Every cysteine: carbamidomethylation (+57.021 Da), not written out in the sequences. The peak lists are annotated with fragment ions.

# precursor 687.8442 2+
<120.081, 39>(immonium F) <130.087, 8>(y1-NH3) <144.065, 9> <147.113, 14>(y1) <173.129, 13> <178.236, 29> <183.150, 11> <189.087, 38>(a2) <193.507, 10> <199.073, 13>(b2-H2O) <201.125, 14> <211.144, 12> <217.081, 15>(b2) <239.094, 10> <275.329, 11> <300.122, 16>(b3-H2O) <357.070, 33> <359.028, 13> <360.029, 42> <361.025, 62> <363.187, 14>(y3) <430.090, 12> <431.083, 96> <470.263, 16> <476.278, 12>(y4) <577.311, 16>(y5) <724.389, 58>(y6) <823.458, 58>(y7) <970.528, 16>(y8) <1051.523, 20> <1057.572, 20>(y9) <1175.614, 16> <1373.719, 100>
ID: DTTSFVFTLTDK (confidence 99%)
Modifications: none; Formula: C62H95N13O22; Theoretical neutral mass: 1373.6715 Da; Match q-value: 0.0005; Species: Trichoplusia ni; Neutral mass: 1373.674 Da; Residues the ladder does not order: D1-T2, T10-D11

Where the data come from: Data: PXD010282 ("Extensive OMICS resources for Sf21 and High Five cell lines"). Species listed for the study: Spodoptera frugiperda and Trichoplusia ni. Sample conditions: strain: High Five; material: cells; extract: tryptic peptides, high pH reversed-phase prefractionated; method: MaxQuant Andromeda peak list, HCD FTMS. Protease used: trypsin. Multiply charged fragments may be listed at their singly charged m/z, since the data were charge-deconvoluted.